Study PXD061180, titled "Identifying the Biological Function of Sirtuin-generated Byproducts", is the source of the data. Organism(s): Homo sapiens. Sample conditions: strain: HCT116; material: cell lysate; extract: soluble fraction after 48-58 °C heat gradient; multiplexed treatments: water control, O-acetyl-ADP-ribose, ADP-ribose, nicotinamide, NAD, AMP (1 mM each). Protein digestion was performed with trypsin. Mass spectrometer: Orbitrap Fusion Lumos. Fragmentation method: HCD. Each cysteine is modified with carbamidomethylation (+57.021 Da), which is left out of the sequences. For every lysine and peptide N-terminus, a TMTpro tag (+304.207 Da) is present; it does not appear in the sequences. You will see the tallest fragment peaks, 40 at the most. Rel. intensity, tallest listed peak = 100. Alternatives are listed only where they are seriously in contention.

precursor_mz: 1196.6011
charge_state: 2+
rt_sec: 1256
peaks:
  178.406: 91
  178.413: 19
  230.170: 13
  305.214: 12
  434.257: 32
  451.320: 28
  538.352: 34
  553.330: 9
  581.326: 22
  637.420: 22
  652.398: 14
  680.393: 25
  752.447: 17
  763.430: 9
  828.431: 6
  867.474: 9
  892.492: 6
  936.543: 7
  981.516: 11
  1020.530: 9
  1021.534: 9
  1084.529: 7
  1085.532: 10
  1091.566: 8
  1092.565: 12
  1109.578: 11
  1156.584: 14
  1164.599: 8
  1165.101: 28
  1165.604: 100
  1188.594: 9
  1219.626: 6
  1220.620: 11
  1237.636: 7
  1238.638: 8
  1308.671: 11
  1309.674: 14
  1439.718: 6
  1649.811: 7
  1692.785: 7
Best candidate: EFVM[+15.9949]QEAQQNDDVSK, probability 0.99
Elemental formula: C89[13C]14H164N22[15N]4O36S
Monoisotopic mass: 2391.1873 Da
Explained intensity: 50%
Bonds covered: 12 of 14
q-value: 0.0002
Source protein: Serine/threonine-protein phosphatase 4 regulatory subunit 3A (PPP4R3A, Q6IN85)
Taxon: Homo sapiens
Ions assigned: 305.21 [cleaved tag] | 434.26 [b1] | 451.32 [y1] | 538.35 [y2] | 553.33 [a2] | 581.33 [b2] | 637.42 [y3] | 652.40 [a3] | 680.39 [b3] | 752.45 [y4] | 763.43 [b4-CH4SO] | 867.47 [y5] | 981.52 [y6] | 1020.53 [b6-CH4SO] | 1021.53 [b6-CH4SO 13C] | 1084.53 [b6] | 1091.57 [y7-H2O] | 1109.58 [y7] | 1164.60 [prec-CH4SO++] | 1219.63 [y8-H2O] | 1237.64 [y8] | 1238.64 [y8 13C] | 1308.67 [y9] | 1309.67 [y9 13C]